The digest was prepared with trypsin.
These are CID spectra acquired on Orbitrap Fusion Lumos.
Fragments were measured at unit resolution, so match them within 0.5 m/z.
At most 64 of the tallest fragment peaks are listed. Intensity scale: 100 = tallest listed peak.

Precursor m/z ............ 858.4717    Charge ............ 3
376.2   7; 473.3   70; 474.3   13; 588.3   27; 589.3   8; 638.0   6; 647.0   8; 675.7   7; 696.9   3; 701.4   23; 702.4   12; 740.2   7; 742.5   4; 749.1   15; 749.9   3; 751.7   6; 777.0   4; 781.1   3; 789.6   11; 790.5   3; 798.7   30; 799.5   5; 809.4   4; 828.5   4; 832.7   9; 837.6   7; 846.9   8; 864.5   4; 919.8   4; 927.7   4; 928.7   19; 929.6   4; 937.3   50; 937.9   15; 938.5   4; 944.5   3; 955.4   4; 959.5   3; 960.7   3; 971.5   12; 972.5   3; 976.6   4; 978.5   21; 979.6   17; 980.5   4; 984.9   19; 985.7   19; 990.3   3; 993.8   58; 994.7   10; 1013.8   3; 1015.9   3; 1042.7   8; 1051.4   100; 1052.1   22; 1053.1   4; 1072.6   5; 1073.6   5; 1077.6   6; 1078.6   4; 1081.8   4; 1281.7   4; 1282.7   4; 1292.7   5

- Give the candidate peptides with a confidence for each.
  DK[+229.1629]ITGQSLGYGFVNYIDPK[+229.1629] [99%]

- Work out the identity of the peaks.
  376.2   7 y1; 473.3   70 y2 or b2; 474.3   13 unassigned; 588.3   27 y3; 589.3   8 y3 M+1; 638.0   6 unassigned; 647.0   8 b10^2; 675.7   7 unassigned; 696.9   3 unassigned; 701.4   23 y4; 702.4   12 y4 M+1; 740.2   7 unassigned; 742.5   4 unassigned; 749.1   15 b12^2; 749.9   3 unassigned; 751.7   6 unassigned; 777.0   4 unassigned; 781.1   3 unassigned; 789.6   11 b13-H2O^2; 790.5   3 unassigned; 798.7   30 b13^2; 799.5   5 unassigned; 809.4   4 unassigned; 828.5   4 unassigned; 832.7   9 unassigned; 837.6   7 unassigned; 846.9   8 b14-NH3^2 or b14-H2O^2; 864.5   4 y5; 919.8   4 unassigned; 927.7   4 unassigned; 928.7   19 unassigned; 929.6   4 unassigned; 937.3   50 b15^2; 937.9   15 unassigned; 938.5   4 unassigned; 944.5   3 unassigned; 955.4   4 unassigned; 959.5   3 b7; 960.7   3 unassigned; 971.5   12 unassigned; 972.5   3 unassigned; 976.6   4 unassigned; 978.5   21 y6; 979.6   17 unassigned; 980.5   4 unassigned; 984.9   19 unassigned; 985.7   19 unassigned; 990.3   3 unassigned; 993.8   58 b16^2; 994.7   10 unassigned; 1013.8   3 unassigned; 1015.9   3 unassigned; 1042.7   8 unassigned; 1051.4   100 y17^2 or b17^2; 1052.1   22 unassigned; 1053.1   4 unassigned; 1072.6   5 b8; 1073.6   5 unassigned; 1077.6   6 y7; 1078.6   4 y7 M+1; 1081.8   4 unassigned; 1281.7   4 y9; 1282.7   4 y9 M+1; 1292.7   5 b10

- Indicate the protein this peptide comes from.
  ELAV-like protein 4 (ELAVL4, P26378), residues 85 to 103; it is shared, with other genes numbering 1.